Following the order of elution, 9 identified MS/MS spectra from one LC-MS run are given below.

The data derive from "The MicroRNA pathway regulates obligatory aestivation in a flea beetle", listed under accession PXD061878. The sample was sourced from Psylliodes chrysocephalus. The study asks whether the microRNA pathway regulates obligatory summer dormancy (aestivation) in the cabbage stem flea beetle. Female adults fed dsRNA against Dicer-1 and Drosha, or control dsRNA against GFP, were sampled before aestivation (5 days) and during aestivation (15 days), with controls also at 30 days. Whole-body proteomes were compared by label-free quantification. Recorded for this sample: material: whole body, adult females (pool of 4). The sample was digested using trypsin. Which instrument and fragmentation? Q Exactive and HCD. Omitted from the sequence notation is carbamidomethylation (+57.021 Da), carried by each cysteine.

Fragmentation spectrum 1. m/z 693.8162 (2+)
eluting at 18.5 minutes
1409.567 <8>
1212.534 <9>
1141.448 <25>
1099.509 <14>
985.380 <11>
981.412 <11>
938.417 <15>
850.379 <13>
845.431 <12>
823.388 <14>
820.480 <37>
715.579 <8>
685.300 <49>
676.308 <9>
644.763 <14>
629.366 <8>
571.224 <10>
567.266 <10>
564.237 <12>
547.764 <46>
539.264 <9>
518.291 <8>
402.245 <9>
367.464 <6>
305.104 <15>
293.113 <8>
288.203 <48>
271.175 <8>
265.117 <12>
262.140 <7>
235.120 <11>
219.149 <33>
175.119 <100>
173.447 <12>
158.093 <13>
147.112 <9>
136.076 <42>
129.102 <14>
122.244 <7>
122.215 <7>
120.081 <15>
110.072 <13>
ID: YERDEYENLR
Confidence: 0.99
Could also be: -
Modified residues: none
Bonds covered: 6 of 9
Species: Psylliodes chrysocephalus
Neutral mass: 1385.618 Da
Peak assignments: 136.08 is immonium Y; 158.09 is y1-NH3; 175.12 is y1; 265.12 is a2; 271.18 is y2-NH3; 288.20 is y2; 293.11 is b2; 402.25 is y3; 547.76 is y8 2+; 564.24 is b4; 685.30 is prec-NH3 2+; 823.39 is y6; 938.42 is y7; 985.38 is b7

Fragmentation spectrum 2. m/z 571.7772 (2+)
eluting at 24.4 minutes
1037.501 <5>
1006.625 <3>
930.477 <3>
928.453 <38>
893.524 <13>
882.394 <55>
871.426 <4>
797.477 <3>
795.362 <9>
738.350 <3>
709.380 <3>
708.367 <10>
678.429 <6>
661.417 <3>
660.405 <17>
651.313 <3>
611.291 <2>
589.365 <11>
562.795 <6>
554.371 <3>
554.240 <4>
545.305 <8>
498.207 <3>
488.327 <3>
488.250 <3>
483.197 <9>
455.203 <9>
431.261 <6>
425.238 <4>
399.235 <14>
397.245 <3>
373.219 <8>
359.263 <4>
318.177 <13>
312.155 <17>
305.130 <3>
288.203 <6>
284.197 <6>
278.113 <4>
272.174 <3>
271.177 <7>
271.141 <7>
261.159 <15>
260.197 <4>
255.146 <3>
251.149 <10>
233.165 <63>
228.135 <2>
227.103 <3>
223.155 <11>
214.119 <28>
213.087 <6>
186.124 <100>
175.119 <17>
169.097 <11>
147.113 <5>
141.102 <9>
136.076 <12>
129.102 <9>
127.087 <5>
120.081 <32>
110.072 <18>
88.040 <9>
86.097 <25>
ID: FISGSYDTPR
Confidence: 0.99
Could also be: -
Modified residues: none
Bonds covered: 8 of 9
Species: Psylliodes chrysocephalus
Neutral mass: 1141.540 Da
Peak assignments: 86.10 is immonium L/I; 88.04 is immonium D; 120.08 is immonium F; 136.08 is immonium Y; 175.12 is y1; 233.17 is a2; 255.15 is y2-NH3; 261.16 is b2; 272.17 is y2; 373.22 is y3; 488.25 is y4; 651.31 is y5; 738.35 is y6; 795.36 is y7; 882.39 is y8
Probably co-isolated: NVGYYNIGNK (2+, m/z 571.29): 147.11 is y1; 214.12 is b2; 271.14 is b3; 318.18 is y3; 431.26 is y4; 545.31 is y5; 708.37 is y6; 871.43 is y7; 928.45 is y8

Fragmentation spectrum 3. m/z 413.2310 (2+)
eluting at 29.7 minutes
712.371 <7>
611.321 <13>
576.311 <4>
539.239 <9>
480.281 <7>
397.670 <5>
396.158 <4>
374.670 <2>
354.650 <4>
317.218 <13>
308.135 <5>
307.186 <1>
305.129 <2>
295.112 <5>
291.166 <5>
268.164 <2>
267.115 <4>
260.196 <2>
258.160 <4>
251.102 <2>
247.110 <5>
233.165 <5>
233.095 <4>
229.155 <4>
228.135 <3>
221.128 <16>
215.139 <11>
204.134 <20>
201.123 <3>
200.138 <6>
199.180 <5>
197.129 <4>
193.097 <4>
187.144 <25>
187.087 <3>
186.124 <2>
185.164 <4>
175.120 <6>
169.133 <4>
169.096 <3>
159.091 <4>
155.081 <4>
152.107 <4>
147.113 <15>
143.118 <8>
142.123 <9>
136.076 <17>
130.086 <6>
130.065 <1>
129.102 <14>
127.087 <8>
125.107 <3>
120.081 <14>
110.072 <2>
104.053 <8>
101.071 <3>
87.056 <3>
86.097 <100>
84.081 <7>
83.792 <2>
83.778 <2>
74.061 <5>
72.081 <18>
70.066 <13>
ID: LTMYLGK
Confidence: 0.99
Could also be: -
Modified residues: none
Bonds covered: 6 of 6
Species: Psylliodes chrysocephalus
Neutral mass: 824.447 Da
Peak assignments: 74.06 is immonium T; 84.08 is immonium K-NH3; 86.10 is immonium L/I; 104.05 is immonium M; 129.10 is y1-H2O; 130.09 is y1-NH3; 136.08 is immonium Y; 147.11 is y1; 186.12 is y2-H2O; 187.14 is a2; 197.13 is b2-H2O; 204.13 is y2; 215.14 is b2; 233.10 is int(TM); 267.12 is int(MY-CO); 295.11 is int(MY); 317.22 is y3; 396.16 is int(TMY); 480.28 is y4; 611.32 is y5; 712.37 is y6

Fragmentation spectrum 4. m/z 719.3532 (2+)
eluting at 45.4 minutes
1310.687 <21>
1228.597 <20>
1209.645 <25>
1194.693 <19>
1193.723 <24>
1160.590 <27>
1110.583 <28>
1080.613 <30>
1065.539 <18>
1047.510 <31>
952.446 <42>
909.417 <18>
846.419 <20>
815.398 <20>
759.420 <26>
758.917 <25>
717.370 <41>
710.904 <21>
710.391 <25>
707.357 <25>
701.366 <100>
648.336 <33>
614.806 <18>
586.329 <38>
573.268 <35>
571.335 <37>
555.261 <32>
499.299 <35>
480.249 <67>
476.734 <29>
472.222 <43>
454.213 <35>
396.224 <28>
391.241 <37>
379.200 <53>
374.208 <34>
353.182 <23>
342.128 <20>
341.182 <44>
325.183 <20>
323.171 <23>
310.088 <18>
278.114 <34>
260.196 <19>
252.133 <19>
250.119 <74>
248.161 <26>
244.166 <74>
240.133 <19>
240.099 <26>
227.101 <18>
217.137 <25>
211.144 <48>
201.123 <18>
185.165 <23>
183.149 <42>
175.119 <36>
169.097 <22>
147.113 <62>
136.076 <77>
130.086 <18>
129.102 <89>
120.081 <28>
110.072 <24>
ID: NYLNEQGDLPFK
Confidence: 0.90
Could also be: -
Modified residues: none
Bonds covered: 3 of 11
Species: Psylliodes chrysocephalus
Neutral mass: 1436.692 Da
Peak assignments: 120.08 is immonium F; 129.10 is y1-H2O; 130.09 is y1-NH3; 136.08 is immonium Y; 147.11 is y1; 250.12 is a2; 278.11 is b2; 374.21 is y3-NH3; 1047.51 is y9; 1160.59 is y10

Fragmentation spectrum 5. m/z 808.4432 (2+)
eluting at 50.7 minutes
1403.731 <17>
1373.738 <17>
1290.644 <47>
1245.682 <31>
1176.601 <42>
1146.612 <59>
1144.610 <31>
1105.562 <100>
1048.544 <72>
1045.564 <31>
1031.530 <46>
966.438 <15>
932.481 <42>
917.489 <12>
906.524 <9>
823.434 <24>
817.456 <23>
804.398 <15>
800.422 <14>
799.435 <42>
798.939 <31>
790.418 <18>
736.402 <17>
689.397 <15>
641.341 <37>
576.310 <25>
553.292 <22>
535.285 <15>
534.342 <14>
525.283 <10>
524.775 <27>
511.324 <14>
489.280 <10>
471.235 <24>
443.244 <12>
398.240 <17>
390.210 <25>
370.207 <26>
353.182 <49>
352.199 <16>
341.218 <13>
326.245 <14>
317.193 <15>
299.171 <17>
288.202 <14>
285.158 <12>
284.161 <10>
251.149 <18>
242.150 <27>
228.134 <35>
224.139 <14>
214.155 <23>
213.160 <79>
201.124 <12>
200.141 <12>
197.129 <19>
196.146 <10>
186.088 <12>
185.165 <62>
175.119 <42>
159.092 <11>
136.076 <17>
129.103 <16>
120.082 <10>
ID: VIINAGPQSSDFVIR
Confidence: 0.99
Could also be: -
Modified residues: none
Bonds covered: 10 of 14
Species: Psylliodes chrysocephalus
Neutral mass: 1614.872 Da
Peak assignments: 120.08 is immonium F; 175.12 is y1; 185.17 is a2; 186.09 is int(NA); 200.14 is int(IN-CO); 213.16 is b2; 228.13 is int(IN); 288.20 is y2; 299.17 is int(INA); 326.25 is b3; 341.22 is int(IIN); 511.32 is b5; 524.78 is y9 2+; 534.34 is y4; 553.29 is y10 2+; 736.40 is y6; 799.44 is prec-H2O 2+; 823.43 is y7; 1048.54 is y9; 1105.56 is y10; 1176.60 is y11; 1290.64 is y12; 1403.73 is y13

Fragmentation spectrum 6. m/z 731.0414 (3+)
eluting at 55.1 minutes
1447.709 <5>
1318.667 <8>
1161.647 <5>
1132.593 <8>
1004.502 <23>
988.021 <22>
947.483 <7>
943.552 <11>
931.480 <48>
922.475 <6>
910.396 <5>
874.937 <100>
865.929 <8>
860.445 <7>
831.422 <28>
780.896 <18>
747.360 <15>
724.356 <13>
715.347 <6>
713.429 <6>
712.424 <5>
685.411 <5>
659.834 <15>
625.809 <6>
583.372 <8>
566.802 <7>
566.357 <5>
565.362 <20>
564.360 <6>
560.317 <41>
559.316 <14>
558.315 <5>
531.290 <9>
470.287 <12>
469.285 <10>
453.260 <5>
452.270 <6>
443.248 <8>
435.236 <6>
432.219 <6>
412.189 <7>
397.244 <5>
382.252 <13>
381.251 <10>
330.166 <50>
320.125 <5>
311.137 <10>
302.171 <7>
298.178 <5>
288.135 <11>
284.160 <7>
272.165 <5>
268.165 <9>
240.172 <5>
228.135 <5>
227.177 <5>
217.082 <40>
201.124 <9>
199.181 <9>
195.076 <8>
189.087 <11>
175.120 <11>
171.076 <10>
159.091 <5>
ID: TDLLSTLEGEKGSLSEVQER
Confidence: 0.99
Could also be: -
Modified residues: none
Bonds covered: 15 of 19
Species: Psylliodes chrysocephalus
Neutral mass: 2190.102 Da
Peak assignments: 175.12 is y1; 189.09 is a2; 199.18 is int(LL-CO); 201.12 is int(LS); 217.08 is b2; 227.18 is int(LL); 228.14 is int(VQ); 302.17 is a3; 330.17 is b3; 432.22 is y3; 443.25 is b4; 531.29 is y4; 566.80 is y10 2+; 659.83 is y12 2+; 715.35 is y13-H2O 2+; 724.36 is y13 2+; 747.36 is y6; 780.90 is y14 2+; 831.42 is y15 2+; 860.45 is y7; 865.93 is y16-H2O 2+; 874.94 is y16 2+; 922.48 is y17-H2O 2+; 931.48 is y17 2+; 947.48 is y8; 988.02 is y18 2+; 1004.50 is y9; 1132.59 is y10; 1318.67 is y12; 1447.71 is y13

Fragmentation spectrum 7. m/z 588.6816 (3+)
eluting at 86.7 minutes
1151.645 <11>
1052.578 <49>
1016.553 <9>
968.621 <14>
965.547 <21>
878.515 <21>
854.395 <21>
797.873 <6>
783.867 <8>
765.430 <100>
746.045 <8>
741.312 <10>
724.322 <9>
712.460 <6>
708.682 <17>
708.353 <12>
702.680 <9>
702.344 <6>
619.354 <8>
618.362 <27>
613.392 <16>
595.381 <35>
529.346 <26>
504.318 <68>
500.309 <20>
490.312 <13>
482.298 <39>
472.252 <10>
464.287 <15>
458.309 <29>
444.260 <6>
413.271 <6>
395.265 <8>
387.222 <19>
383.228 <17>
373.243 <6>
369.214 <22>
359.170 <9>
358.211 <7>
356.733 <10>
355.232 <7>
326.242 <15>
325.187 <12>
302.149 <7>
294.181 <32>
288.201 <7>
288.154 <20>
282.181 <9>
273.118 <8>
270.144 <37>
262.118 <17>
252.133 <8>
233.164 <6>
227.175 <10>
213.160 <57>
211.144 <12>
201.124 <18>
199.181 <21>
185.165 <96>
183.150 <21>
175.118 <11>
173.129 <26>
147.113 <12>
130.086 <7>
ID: VIISSIVSSIFNPIFK
Confidence: 0.99
Could also be: -
Modified residues: none
Bonds covered: 13 of 15
Species: Psylliodes chrysocephalus
Neutral mass: 1763.023 Da
Peak assignments: 130.09 is y1-NH3; 147.11 is y1; 173.13 is int(IS-CO); 183.15 is int(PI-CO); 185.17 is a2; 199.18 is int(II-CO); 201.12 is int(IS); 211.14 is int(PI); 213.16 is b2; 227.18 is int(II); 262.12 is int(FN); 270.14 is int(ISS-H2O); 288.15 is int(ISS); 294.18 is y2; 325.19 is int(NPI); 326.24 is b3; 358.21 is int(PIF); 359.17 is int(FNP); 387.22 is int(SSIV); 395.27 is b4-H2O; 413.27 is b4; 472.25 is int(IFNP); 482.30 is b5-H2O; 500.31 is b5; 504.32 is y4; 595.38 is b6-H2O; 613.39 is b6; 618.36 is y5; 712.46 is b7; 765.43 is y6; 878.52 is y7; 965.55 is y8; 1052.58 is y9; 1151.65 is y10

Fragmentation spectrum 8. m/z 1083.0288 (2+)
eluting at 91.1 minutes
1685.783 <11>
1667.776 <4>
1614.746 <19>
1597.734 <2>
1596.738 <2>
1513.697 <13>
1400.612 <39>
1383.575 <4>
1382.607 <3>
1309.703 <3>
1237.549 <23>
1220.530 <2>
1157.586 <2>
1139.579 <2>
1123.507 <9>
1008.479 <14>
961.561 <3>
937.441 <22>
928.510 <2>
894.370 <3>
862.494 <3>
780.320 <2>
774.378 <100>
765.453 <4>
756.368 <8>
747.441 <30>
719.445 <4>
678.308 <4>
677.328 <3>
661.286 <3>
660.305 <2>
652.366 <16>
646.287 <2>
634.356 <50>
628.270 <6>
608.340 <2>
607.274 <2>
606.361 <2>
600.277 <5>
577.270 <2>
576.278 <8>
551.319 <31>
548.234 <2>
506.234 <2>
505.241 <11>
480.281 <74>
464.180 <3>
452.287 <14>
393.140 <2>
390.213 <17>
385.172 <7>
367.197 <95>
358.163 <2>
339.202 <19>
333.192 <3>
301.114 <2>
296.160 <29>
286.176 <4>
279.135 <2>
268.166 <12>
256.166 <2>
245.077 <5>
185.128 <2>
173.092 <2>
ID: (-17.03)-QLAALATLYNDAYPTADGWK
Confidence: 0.99
Could also be: -
Modified residues: cyclisation to pyroglutamate on the N-terminus
Bonds covered: 16 of 19
Species: Psylliodes chrysocephalus
Neutral mass: 2164.043 Da
Peak assignments: 173.09 is int(AT); 185.13 is int(LA); 256.17 is int(LAA); 268.17 is a3; 279.14 is b3-NH3; 286.18 is int(LAT); 296.16 is b3; 301.11 is int(NDA); 333.19 is y2; 339.20 is a4; 367.20 is b4; 385.17 is int(PTAD); 390.21 is y3; 393.14 is int(YND); 452.29 is a5; 464.18 is int(YNDA); 480.28 is b5; 505.24 is y4; 551.32 is b6; 576.28 is y5; 628.27 is int(PTADGW); 634.36 is b7-H2O; 652.37 is b7; 660.31 is y6-NH3; 677.33 is y6; 747.44 is b8-H2O; 756.37 is y7-H2O; 765.45 is b8; 774.38 is y7; 928.51 is b9; 937.44 is y8; 1008.48 is y9; 1123.51 is y10; 1139.58 is b11-H2O; 1157.59 is b11; 1220.53 is y11-NH3; 1237.55 is y11; 1382.61 is y12-H2O; 1383.58 is y12-NH3; 1400.61 is y12; 1513.70 is y13; 1596.74 is y14-H2O; 1597.73 is y14-H2O 13C; 1614.75 is y14; 1667.78 is y15-H2O; 1685.78 is y15

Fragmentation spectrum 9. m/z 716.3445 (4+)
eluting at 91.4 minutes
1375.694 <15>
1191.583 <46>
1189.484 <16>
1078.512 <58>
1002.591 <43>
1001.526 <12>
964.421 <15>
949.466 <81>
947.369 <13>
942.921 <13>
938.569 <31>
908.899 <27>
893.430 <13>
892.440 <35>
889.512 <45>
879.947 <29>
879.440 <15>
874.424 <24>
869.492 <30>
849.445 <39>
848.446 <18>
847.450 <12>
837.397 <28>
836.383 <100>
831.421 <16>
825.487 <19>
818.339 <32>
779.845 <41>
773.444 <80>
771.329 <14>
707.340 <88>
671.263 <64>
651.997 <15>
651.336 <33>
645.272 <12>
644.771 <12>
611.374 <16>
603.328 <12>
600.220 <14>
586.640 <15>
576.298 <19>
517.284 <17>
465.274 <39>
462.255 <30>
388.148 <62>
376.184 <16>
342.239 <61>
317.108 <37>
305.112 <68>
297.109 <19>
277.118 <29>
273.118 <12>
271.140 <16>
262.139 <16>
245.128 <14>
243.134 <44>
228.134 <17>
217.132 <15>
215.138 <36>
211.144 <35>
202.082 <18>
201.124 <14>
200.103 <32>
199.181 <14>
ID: SGGADPDAFENQVAQALLELEMNSDLK
Confidence: 0.99
Could also be: -
Modified residues: none
Bonds covered: 16 of 26
Species: Psylliodes chrysocephalus
Neutral mass: 2861.349 Da
Peak assignments: 202.08 is b3; 271.14 is int(AQA); 273.12 is b4; 317.11 is int(NSD); 388.15 is b5; 462.26 is y4; 576.30 is y5; 600.22 is b7; 671.26 is b8; 707.34 is y6; 818.34 is b9; 836.38 is y7; 947.37 is b10; 949.47 is y8; 1078.51 is y9; 1189.48 is b12; 1191.58 is y10; 1375.69 is y12